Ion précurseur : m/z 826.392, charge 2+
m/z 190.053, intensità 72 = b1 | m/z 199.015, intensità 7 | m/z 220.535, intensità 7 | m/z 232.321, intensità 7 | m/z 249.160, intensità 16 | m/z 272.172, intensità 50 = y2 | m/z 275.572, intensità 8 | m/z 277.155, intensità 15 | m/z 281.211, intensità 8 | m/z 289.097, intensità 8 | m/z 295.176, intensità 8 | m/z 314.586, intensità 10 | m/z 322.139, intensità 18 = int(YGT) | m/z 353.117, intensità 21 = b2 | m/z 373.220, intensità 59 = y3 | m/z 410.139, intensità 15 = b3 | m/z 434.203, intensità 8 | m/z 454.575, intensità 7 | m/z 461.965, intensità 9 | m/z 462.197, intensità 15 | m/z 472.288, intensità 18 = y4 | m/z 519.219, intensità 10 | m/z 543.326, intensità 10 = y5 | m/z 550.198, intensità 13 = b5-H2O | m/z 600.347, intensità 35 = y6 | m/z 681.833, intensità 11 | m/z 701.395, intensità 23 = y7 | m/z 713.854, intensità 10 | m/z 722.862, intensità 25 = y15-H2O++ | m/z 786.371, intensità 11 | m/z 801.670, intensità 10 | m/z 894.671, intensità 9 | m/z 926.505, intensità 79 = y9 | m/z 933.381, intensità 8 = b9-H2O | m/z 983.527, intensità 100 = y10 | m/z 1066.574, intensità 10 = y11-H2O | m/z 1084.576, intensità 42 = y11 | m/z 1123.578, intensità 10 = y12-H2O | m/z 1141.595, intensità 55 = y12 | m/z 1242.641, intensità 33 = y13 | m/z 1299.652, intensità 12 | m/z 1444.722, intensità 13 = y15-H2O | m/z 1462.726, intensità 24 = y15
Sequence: [Acetyl]-M[Oxidation]YGTGTGPQTGAVTPR [0.99]
PTMs: acetylation on the N-terminus and oxidation on M1
Elemental formula: C69H110N20O25S
Calculated monoisotopic mass: 1650.7672 Da
Share of listed intensity explained: 78%
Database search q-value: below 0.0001
Organism: Chaetomium thermophilum
Residues the ladder does not order: P8-Q9, P15-R16

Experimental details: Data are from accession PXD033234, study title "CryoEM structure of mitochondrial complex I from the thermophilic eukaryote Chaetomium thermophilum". Taxon: Thermochaetoides thermophila. Experimental condition: material: purified mitochondrial complex I. Proteolysis: trypsin. Peptides were fragmented with HCD and the spectra were recorded on Orbitrap Fusion Lumos.